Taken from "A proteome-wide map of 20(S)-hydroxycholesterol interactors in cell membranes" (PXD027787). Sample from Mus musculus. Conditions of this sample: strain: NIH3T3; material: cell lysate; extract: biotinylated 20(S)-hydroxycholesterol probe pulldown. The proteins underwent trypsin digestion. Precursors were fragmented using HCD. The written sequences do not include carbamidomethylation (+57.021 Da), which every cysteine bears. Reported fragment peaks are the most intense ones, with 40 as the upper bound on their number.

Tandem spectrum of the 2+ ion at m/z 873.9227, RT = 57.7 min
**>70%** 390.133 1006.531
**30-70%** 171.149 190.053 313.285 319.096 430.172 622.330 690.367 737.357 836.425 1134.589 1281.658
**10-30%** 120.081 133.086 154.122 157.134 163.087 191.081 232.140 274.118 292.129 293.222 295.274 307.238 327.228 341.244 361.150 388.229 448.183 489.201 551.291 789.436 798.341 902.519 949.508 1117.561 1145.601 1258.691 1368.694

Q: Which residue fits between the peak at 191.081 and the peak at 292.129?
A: For a gap of 101.048, the match is threonine (T), with residue mass 101.048.

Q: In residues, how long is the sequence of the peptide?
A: Residues: 16.

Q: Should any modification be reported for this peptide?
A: Yes. The peptide carries the following: carbamylation on the N-terminus.

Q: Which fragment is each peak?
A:
Imm-F	120.08
a1	163.09
b1	191.08
y2	232.14
b2-H2O	274.12
b2	292.13
b3-H2O	361.15
y4	388.23
b4-H2O	448.18
y5	551.29
y6	622.33
y7	737.36
b7	798.34
y8	836.43
y9	949.51
y10	1006.53
y11-NH3	1117.56
y11	1134.59
y12	1281.66
y13	1368.69

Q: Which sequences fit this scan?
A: [Carbamyl]-FTSSFQGIVDAYGVGR [0.90]

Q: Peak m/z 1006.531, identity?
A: The peak at m/z 1006.531 is the ion y10, which here means the last 10 residues (GIVDAYGVGR), charge 1+.

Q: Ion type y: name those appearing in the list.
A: y2, y4, y5, y6, y7, y8, y9, y10, y11, y12 and y13.